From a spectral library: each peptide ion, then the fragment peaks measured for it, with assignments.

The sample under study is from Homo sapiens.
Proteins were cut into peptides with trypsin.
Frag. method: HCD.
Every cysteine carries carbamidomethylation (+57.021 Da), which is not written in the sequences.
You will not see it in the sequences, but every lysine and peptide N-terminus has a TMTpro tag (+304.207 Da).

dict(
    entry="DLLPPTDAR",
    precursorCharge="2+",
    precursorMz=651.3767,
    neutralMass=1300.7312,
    mz_array=np.array([110.071, 112.087, 114.066, 158.092, 175.119, 227.749, 229.129, 230.171, 232.179, 233.182, 246.156, 246.172, 305.216, 314.135, 321.214, 352.199, 361.182, 369.224, 388.291, 411.187, 420.243, 451.322, 477.302, 482.307, 499.251, 500.233, 505.331, 533.326, 542.257, 548.376, 549.377, 555.312, 559.282, 596.301, 618.416, 621.862, 622.283, 623.368, 635.406, 639.308, 641.368, 646.410, 656.334, 677.377, 754.453, 760.415, 769.420, 882.502, 980.443, 1056.593, 1072.566, 1081.587, 1082.577, 1085.590, 1087.594, 1123.578, 1126.590, 1127.602, 1139.597, 1140.594, 1141.589, 1144.607, 1145.611, 1146.616]),
    intensity_array=np.array([3, 4, 3, 6, 24, 4, 6, 9, 3, 3, 100, 2, 6, 3, 5, 3, 3, 4, 2, 12, 26, 12, 3, 11, 4, 3, 4, 26, 3, 5, 7, 3, 3, 11, 6, 4, 2, 3, 4, 20, 3, 43, 34, 3, 5, 3, 7, 30, 3, 4, 3, 4, 3, 3, 2, 2, 2, 5, 8, 16, 16, 19, 24, 35]),
    annotation=["", "immonium R-NH3", "", "y1-NH3", "y1", "", "y2-NH3", "", "", "", "y2", "", "intact tag", "int(PTD)", "", "", "y3", "", "", "int(PPTD)", "b1", "", "", "", "", "", "a2", "b2", "y5-NH3", "", "", "", "y5", "", "a3", "", "", "", "", "y6-NH3", "", "b3", "y6", "", "", "", "y7", "y8", "", "b7", "", "", "", "", "", "", "", "", "", "", "", "", "", ""]
)
Chance of being right: 90%

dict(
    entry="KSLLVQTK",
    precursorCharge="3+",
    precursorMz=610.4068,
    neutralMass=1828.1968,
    mz_array=np.array([136.075, 230.171, 232.178, 233.181, 305.215, 355.266, 369.262, 388.288, 412.778, 451.320, 455.323, 469.320, 511.866, 525.863, 552.368, 561.401, 575.396, 576.387, 581.392, 583.910, 639.426, 662.417, 663.401, 680.425, 689.953, 737.519, 763.002, 779.495, 781.511, 799.021, 800.523, 824.552, 826.031, 834.049, 834.541, 835.038, 837.042, 837.545, 889.583, 892.580, 937.637, 988.650, 989.649, 992.657, 993.657, 994.666, 1005.670, 1022.728, 1050.718, 1092.692, 1117.711, 1149.786, 1277.849, 1443.919, 1489.922, 1500.953, 1504.947, 1506.937, 1508.931, 1512.948, 1514.952, 1516.953, 1518.963, 1520.964]),
    intensity_array=np.array([10, 50, 10, 21, 27, 9, 14, 17, 35, 51, 35, 75, 22, 100, 72, 8, 45, 9, 10, 8, 26, 13, 30, 69, 9, 14, 15, 52, 12, 11, 10, 9, 11, 28, 58, 89, 79, 93, 15, 34, 18, 14, 15, 10, 15, 16, 9, 8, 27, 25, 9, 20, 10, 10, 8, 9, 22, 42, 40, 11, 34, 44, 44, 32]),
    annotation=["", "", "", "", "intact tag", "", "b1++", "", "b2++", "y1", "", "b3++", "", "b4++", "y2", "", "b5++", "", "", "", "b6++", "y3-H2O", "y3-NH3", "y3", "b7++", "b1", "", "y4", "", "", "", "b2", "", "", "", "", "", "", "", "y5", "b3", "", "", "", "", "", "y6", "a4", "b4", "y7", "", "b5", "b6", "", "", "", "", "", "", "", "", "", "", ""]
)
Chance of being right: 99%